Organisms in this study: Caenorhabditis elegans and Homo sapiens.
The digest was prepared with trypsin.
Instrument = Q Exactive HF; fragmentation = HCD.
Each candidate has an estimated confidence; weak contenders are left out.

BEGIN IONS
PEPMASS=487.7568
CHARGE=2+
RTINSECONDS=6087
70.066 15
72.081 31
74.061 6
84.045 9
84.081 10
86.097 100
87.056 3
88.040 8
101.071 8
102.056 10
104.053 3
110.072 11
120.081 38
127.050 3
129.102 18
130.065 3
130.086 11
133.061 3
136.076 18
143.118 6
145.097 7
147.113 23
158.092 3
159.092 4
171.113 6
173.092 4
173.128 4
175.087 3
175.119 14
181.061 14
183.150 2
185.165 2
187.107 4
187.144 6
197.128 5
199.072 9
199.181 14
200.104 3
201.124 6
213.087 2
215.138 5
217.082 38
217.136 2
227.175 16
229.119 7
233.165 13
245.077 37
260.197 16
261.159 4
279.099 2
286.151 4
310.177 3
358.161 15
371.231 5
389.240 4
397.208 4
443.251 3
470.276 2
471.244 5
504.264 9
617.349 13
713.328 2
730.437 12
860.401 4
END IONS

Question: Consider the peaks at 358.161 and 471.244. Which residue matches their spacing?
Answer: It works out to 113.083, which fits leucine or isoleucine (L/I) (residue mass 113.084).

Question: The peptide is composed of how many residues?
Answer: It contains 8 residues.

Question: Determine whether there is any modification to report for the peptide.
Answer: No modifications to list.

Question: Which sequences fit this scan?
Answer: DELLDELK (prob. 99%)

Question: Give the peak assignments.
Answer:
- 86.097: immonium L/I
- 217.082: a2+
- 245.077: b2+
- 147.113: y1+
- 129.102: y1-H2O+
- 227.175: internal LL
- 260.197: y2+
- 358.161: b3+
- 199.181: internal LL-CO
- 617.349: y5+
- 730.437: y6+
- 130.086: y1-NH3+
- 84.081: immonium K-NH3
- 102.056: immonium E
- 504.264: y4+
- 84.045: immonium E-H2O
- 88.040: a1+
- 229.119: internal LD
- 201.124: internal LD-CO
- 471.244: b4+
- 371.231: y3-H2O+
- 389.240: y3+
- 443.251: a4+

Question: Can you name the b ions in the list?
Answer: b2, b3 and b4.

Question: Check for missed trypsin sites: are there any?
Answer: Missed sites: 0.